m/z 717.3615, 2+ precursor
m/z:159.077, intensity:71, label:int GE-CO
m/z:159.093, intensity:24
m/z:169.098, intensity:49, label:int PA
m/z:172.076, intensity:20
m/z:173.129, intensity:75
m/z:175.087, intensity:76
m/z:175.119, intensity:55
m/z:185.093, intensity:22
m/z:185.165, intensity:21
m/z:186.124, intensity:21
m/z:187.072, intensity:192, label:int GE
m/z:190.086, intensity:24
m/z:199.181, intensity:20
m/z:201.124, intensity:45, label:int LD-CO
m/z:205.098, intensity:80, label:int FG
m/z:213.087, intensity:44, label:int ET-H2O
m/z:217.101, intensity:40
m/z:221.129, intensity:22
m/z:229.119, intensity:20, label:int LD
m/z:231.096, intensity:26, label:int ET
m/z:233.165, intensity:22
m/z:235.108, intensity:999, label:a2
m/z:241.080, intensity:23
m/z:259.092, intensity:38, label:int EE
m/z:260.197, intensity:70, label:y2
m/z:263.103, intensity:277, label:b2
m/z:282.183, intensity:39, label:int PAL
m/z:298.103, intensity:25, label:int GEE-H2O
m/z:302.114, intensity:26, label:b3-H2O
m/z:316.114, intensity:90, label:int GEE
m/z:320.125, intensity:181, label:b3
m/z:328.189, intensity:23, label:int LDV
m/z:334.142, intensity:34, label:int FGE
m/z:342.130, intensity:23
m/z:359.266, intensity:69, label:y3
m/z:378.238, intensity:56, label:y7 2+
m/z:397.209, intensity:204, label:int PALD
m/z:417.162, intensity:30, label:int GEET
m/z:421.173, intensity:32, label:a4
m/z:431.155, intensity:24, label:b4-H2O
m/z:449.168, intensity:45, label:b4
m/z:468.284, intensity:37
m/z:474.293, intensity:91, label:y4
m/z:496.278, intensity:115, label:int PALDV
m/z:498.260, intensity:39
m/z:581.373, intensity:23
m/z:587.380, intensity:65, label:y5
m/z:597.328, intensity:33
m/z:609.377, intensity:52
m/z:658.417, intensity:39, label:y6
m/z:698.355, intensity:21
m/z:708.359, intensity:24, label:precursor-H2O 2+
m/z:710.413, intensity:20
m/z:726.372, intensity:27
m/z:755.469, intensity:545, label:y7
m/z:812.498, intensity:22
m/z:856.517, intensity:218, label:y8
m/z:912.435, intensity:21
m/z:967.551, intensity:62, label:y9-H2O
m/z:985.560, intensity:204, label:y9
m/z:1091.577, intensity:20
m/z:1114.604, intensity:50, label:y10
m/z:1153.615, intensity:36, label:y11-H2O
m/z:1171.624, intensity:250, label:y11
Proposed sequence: DFGEETPALDVLK
Confidence: 99%
Mods: none | Theoretical neutral mass: 1432.7086 Da | Precursor error: -0.1 ppm | Matched intensity: 85% | Backbone bonds with an ion: 10 of 12 | Source protein: 40S ribosomal protein S12 (RpS12, Q5UAN1) | Protein positions: 120-132 | Protein's organism: Bombyx mori | Stretches of unproven order: D1-F2, L12-K13

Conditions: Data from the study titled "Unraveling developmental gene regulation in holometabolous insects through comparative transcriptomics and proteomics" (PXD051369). Organism of origin: Bombyx mori. Conditions of this sample: material: whole animal; time: pupa, day 3 post-pupation; stage: pupa. Digestion was done with trypsin. Acquisition: HCD on Orbitrap Exploris 480.